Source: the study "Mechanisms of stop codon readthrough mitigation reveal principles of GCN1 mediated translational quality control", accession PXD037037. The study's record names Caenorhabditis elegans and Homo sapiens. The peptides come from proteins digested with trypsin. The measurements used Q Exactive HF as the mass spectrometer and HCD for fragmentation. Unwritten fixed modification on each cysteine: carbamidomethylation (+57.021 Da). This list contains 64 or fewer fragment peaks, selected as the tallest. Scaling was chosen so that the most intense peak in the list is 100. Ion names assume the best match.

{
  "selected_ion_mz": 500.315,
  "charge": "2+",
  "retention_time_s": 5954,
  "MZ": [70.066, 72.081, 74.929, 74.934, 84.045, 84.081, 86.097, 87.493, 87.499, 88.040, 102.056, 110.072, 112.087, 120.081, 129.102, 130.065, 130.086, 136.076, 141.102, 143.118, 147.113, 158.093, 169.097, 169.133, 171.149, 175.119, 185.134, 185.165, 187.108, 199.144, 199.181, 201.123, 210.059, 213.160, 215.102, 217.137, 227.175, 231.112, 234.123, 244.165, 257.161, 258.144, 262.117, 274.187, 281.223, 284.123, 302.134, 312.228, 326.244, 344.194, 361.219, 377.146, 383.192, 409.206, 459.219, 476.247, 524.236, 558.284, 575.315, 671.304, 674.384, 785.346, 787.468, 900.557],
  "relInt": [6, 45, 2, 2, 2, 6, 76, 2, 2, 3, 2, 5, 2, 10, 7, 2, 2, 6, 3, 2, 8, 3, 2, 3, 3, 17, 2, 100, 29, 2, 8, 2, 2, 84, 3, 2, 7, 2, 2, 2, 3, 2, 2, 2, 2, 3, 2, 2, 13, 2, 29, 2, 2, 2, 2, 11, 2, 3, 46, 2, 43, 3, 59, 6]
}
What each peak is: 175.119 y1 | 274.187 y2 | 361.219 y3 | 476.247 y4 | 575.315 y5 | 674.384 y6 | 787.468 y7 | 900.557 y8 | 213.160 b2 | 326.244 b3 | 158.093 y1-NH3 | 257.161 y2-NH3 | 344.194 y3-NH3 | 459.219 y4-NH3 | 558.284 y5-NH3 | 185.165 a2 | 169.097 internal-SV-H2O | 171.149 internal-VV-CO | 187.108 internal-SV | 199.144 internal-VV | 199.181 internal-LL-CO | 215.102 internal-VD | 227.175 internal-LL | 284.123 internal-VDS-H2O | 302.134 internal-VDS | 312.228 internal-LVV | 72.081 immonium V | 86.097 immonium L/I | 88.040 immonium D | 112.087 immonium R-NH3
Possible identities:
1. VLLVVDSVR (almost certain)
Calculated mass: 998.6124 Da | Intensity explained: 86% | Cleavages seen: 8 of 8 | From protein: PERMeable eggshell (perm-4, O44144) | Location: 78-86 | Taxon: Caenorhabditis elegans | Observed mass: 998.615 Da | Order taken from the database: none